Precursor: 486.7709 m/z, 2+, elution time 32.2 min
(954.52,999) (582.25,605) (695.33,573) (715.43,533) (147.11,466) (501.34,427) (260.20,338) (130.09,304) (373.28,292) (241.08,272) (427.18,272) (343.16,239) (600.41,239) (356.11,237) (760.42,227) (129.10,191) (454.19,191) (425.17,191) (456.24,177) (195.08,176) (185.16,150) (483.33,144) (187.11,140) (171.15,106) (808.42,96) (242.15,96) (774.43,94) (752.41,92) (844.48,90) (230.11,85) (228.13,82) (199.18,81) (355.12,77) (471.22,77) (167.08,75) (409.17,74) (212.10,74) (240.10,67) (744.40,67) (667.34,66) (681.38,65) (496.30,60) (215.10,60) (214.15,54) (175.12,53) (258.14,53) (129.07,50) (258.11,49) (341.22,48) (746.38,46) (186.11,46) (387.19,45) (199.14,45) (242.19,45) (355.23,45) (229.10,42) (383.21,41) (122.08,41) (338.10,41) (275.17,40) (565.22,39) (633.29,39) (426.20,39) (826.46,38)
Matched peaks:
* 147.11 = y(1) +K
* 260.20 = y(2) +I
* 373.28 = y(3) +L
* 501.34 = y(4) +Q
* 600.41 = y(5) +V
* 715.43 = y(6) +D
* 844.48 = y(7) +E
* 258.11 = b(2) +QE
* 129.10 = y(1)-H2O
* 130.09 = y(1)-NH3
* 242.19 = y(2)-H2O
* 483.33 = y(4)-H2O
* 826.46 = y(7)-H2O
* 240.10 = b(2)-H2O
* 241.08 = b(2)-NH3
* 355.12 = b(3)-H2O
* 356.11 = b(3)-NH3
* 454.19 = b(4)-H2O
* 582.25 = b(5)-H2O
* 695.33 = b(6)-H2O
* 808.42 = b(7)-H2O
* 230.11 = a(2)
* 187.11 = internal-DV-CO
* 214.15 = internal-QL-CO
* 215.10 = internal-DV
* 228.13 = internal-VQ
* 242.15 = internal-QL
* 341.22 = internal-VQL
* 343.16 = internal-DVQ
* 355.23 = internal-QLI
* 456.24 = internal-DVQL
Best match: QEDVQLIK
Reliability: 0.99
Modified residues: none | Cleavages seen: 7 of 7 | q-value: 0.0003 | Neutral mass: 971.527 Da

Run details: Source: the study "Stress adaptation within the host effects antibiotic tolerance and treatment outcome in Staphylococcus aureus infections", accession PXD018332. The sample was sourced from Staphylococcus aureus. Insoluble protein fraction digested with trypsin by microwave-assisted digestion (60°C, 30 min), dried, dissolved in 0.1% formic acid; nanoAcquity UPLC coupled to Q Exactive, HCD fragmentation. Sample conditions: extract: insoluble protein fraction, trypsin digest. Proteolytic enzyme: trypsin. Source instrument: Q Exactive.